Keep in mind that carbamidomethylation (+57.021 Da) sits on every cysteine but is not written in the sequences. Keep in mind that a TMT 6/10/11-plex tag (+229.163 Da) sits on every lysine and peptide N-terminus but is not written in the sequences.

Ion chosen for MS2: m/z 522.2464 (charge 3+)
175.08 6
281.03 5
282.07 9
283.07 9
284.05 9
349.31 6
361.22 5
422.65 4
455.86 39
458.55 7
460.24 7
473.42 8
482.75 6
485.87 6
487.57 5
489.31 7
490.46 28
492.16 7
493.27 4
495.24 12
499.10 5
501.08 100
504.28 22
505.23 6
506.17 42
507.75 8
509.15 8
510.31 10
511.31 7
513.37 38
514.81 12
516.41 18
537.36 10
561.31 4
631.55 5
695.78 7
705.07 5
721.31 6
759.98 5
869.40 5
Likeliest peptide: GLHCM(ox)CTVGER
Confidence in the match: high
Elemental formula: C59[13C]4H106N19[15N]O20S3
Monoisotopic mass: 1563.7159 Da
Intensity explained: 24%
Bond coverage: 6 of 10
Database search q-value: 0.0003
Taxon: Homo sapiens
Measured neutral mass: 1563.717 Da
Order taken from the database: G1-H3, V8-E10
Ions assigned: 175.08 y1 | 460.24 y4 | 561.31 y5 | 721.31 y6 | 514.81 y8^2+ | 537.36 b3 | 349.31 b4^2+ | 422.65 b5^2+ | 695.78 b10^2+ | 506.17 y8-H2O^2+ or y8-NH3^2+ | 516.41 p-H2O^3+

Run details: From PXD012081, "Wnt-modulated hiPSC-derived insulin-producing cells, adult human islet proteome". Organism: Homo sapiens. Recorded for this sample: run type: fraction series; material: hiPSC-derived pancreatic endocrine cells and adult pancreatic islets (mixed in TMT pool); extract: basic pH reversed-phase peptide fraction. The digesting enzyme was trypsin. Acquired on Orbitrap Fusion with CID. Fragments were measured at unit resolution, so match them within 0.5 m/z.